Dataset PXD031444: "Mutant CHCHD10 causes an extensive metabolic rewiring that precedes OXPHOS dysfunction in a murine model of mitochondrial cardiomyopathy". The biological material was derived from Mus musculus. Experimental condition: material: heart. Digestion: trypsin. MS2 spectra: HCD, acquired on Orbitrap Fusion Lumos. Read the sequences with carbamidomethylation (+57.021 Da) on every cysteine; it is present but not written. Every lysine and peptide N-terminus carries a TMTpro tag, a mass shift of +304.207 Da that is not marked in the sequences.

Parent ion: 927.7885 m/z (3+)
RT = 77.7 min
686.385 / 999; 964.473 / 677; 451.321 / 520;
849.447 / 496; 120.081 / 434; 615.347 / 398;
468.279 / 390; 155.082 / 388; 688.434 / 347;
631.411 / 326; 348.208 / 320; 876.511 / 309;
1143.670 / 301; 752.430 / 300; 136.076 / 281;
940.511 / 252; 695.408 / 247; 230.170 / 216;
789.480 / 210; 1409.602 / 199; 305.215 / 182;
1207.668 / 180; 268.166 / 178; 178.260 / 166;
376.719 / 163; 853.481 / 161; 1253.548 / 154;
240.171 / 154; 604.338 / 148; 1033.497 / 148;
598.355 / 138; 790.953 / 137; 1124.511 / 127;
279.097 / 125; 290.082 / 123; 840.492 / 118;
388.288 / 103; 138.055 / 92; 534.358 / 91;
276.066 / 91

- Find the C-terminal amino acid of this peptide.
  Lysine, i.e. K.

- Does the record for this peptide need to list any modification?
  Yes. To be listed: oxidation on M18.

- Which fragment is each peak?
  451.321,y1 +K
598.355,y2 +M[Oxidation]
695.408,y3 +P
348.208,y3(2+)
752.430,y4 +G
376.719,y4(2+)
853.481,y5 +T
940.511,y6 +S
1207.668,y9 +PGI
604.338,y9(2+)
468.279,b1 +Y
615.347,b2 +F
686.385,b3 +A
849.447,b4 +Y
964.473,b5 +D
1124.511,b6 +C
1253.548,b7 +E
534.358,y2-CH4SO
631.411,y3-CH4SO
688.434,y4-CH4SO
789.480,y5-CH4SO
876.511,y6-CH4SO
1143.670,y9-CH4SO
1409.602,b9-H2O
155.082,internal PG
268.166,internal PGI
276.066,internal DC
279.097,internal YD
290.082,internal CE
120.081,imm(F)
136.076,imm(Y)
305.215,whole tag

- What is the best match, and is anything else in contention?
  YFAYDCESSFPGISTGPM[Oxidation]K (confidence 0.99)

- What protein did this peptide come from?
  Laminin subunit beta-1 (Lamb1, P02469), residues 165 to 183.

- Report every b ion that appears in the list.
  b1, b2, b3, b4, b5, b6 and b7.